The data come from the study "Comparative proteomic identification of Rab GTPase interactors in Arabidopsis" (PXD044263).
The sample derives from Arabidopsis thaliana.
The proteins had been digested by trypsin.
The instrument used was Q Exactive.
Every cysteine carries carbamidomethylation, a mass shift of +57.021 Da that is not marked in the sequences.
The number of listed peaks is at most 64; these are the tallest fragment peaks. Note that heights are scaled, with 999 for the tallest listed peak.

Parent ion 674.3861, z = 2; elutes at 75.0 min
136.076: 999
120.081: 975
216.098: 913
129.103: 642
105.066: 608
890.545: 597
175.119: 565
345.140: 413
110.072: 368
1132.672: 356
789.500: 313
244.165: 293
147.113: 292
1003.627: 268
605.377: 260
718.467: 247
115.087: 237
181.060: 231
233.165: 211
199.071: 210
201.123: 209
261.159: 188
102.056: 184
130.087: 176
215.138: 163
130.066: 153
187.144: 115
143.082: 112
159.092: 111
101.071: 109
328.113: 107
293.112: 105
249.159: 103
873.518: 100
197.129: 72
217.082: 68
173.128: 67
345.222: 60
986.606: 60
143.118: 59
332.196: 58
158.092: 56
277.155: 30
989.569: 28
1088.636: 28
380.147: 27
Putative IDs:
1) SQELTAIFLAVR - fair
2) SQELTALFLAVR - speculative
Measured neutral mass: 1346.758 Da
Fragment annotation, taking the likeliest candidate:
m/z 101.071: immonium Q
m/z 102.056: immonium E
m/z 120.081: immonium F
m/z 158.092: y1-NH3
m/z 175.119: y1
m/z 187.144: internal LT-CO
m/z 197.129: internal LT-H2O
m/z 199.071: b2-NH3
m/z 215.138: internal LT
m/z 216.098: b2
m/z 233.165: internal IF-CO
m/z 261.159: internal IF
m/z 328.113: b3-NH3
m/z 332.196: internal AIF
m/z 345.140: b3
m/z 345.222: y3
m/z 605.377: y5
m/z 718.467: y6
m/z 789.500: y7
m/z 873.518: y8-NH3
m/z 890.545: y8
m/z 986.606: y9-NH3
m/z 1003.627: y9
m/z 1132.672: y10